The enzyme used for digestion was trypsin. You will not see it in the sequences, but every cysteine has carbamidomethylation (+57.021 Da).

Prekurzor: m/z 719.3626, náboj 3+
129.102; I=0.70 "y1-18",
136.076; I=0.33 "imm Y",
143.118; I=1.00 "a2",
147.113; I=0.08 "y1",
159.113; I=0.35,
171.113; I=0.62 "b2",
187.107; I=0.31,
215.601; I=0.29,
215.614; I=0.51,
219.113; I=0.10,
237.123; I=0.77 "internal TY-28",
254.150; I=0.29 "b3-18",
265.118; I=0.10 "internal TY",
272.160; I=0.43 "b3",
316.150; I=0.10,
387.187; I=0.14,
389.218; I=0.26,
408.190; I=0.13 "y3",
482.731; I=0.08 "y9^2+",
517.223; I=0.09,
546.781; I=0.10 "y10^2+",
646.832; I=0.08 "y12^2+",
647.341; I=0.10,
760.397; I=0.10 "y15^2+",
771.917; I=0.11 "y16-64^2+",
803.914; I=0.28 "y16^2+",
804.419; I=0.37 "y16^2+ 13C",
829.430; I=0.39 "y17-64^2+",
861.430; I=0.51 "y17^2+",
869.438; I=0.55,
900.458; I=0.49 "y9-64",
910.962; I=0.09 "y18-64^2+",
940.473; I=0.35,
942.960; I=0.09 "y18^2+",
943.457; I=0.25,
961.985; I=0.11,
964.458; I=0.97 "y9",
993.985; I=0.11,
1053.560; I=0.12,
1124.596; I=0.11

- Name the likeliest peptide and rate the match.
  GLTYDSGGLSLKPGTAMVNM[+15.9949]K (prob. 0.95)